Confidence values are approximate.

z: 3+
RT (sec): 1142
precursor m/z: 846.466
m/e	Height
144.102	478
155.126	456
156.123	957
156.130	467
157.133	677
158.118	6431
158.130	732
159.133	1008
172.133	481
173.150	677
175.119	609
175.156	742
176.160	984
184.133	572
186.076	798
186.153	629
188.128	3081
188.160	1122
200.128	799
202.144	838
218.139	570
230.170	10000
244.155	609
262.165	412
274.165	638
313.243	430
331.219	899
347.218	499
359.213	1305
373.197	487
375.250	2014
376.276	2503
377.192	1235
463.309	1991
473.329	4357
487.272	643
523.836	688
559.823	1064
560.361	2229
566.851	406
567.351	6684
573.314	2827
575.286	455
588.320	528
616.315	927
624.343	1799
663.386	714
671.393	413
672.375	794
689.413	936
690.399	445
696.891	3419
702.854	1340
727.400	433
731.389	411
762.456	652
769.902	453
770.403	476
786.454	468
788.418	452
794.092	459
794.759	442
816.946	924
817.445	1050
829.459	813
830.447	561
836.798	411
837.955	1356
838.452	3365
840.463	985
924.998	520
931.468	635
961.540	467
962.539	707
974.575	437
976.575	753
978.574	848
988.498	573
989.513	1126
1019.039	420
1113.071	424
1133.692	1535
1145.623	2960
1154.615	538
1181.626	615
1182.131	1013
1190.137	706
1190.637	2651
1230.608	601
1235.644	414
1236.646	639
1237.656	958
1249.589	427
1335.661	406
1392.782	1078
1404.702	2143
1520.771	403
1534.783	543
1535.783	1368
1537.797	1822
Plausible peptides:
1. (tmt)-EQEK(tmt)GDGSDSK(tmt)ESPK(tmt) | 99%
Mods: a TMT 6/10/11-plex tag on the N-terminus, a TMT 6/10/11-plex tag on K4, a TMT 6/10/11-plex tag on K11 and a TMT 6/10/11-plex tag on K15; Bond coverage: 10 of 14; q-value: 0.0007; Protein match: La-related protein 1 (Larp1, Q6ZQ58); Protein positions: 181-195; Protein's organism: Mus musculus; Measured neutral mass: 2536.376 Da; Order not fixed by the main ion series: K4-D6, G7-D9
Explained peaks:
376.276 → y1 +K(tmt)
473.329 → y2 +P
560.361 → y3 +S
523.836 → y5(2+) +K(tmt)E
1133.692 → y6 +S
567.351 → y6(2+)
1392.782 → y9 +GSD
696.891 → y9(2+)
961.540 → y12(2+) +K(tmt)GD
359.213 → b1 +(tmt)-E
487.272 → b2 +Q
616.315 → b3 +E
1145.623 → b6 +K(tmt)GD
573.314 → b6(2+)
1404.702 → b9 +GSD
702.854 → b9(2+)
924.998 → b11(2+) +SK(tmt)
989.513 → b12(2+) +E
671.393 → y4-18
672.375 → y4-17
331.219 → a1
588.320 → a3
840.463 → prec-18(3+)
230.170 → cleaved tag
Probable second peptide in the scan: (tmt)-SEERAEVAESK(tmt), charge 2, m/z 846.96; its peaks: y2 463.309, b3 575.286, y4 663.386, b4 731.389, y5 762.456, b6 931.468, y7 962.539

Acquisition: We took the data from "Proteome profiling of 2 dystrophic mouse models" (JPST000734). Sample source (organism): Mus musculus. The sample: strain: C57BL/6 background; material: tibialis anterior muscle; health: mixed: healthy and Duchenne muscular dystrophy models; time: 16 weeks of age; multiplexed genotypes: wild type, mdx, mdx52 (3 mice each); fraction: IEF fraction 47. Proteins were subjected to digestion with trypsin. MS2 spectra: HCD, acquired on Q Exactive.